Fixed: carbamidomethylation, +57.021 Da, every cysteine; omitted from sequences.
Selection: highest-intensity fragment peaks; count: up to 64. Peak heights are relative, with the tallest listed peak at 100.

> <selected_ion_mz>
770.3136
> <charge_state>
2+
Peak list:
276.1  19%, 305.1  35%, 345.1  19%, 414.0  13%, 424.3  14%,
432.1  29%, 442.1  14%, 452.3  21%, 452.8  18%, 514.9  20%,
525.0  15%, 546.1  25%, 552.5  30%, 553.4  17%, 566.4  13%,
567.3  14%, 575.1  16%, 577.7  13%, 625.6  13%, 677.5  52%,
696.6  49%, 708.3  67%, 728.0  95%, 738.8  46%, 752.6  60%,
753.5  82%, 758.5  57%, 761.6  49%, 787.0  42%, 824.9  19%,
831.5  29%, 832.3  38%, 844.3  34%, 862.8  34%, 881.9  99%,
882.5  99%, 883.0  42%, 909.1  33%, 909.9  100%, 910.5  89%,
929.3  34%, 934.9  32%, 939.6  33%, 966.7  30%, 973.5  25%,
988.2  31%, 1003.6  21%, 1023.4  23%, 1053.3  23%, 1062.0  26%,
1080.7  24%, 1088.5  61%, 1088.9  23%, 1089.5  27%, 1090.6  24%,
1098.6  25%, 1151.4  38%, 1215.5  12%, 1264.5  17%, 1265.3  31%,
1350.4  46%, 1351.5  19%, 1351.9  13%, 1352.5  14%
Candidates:
* [Acetyl]-M[Oxidation]DFDEYEYLEK (prob. 99%)
Modifications: acetylation on the N-terminus and oxidation on M1; Calculated monoisotopic mass: 1538.6123 Da; Precursor mass error: +0.2 ppm; Matched intensity: 18%; Backbone bonds with an ion: 8 of 10; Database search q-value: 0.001; Observed mass: 1538.613 Da; Order not shown by the fragments: Y6-E7, E10-K11
Assignments:
- 276.1: y2
- 305.1: b2
- 424.3: a3
- 452.3: b3
- 761.6: p-H2O^2
- 844.3: y6
- 973.5: y7
- 988.2: b7
- 1088.5: y8
- 1151.4: b8
- 1264.5: b9
- 1350.4: y10
- 1351.5: y10 M+1

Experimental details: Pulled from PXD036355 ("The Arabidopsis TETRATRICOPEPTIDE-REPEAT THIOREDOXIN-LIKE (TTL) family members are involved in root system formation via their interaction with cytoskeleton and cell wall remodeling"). The origin of the sample is Arabidopsis thaliana. The sample: material: seedlings (2-week-old); extract: anti-GFP immunoprecipitate. The digesting enzyme was trypsin. MS used: Orbitrap Fusion. Fragment tolerance: 0.5 m/z.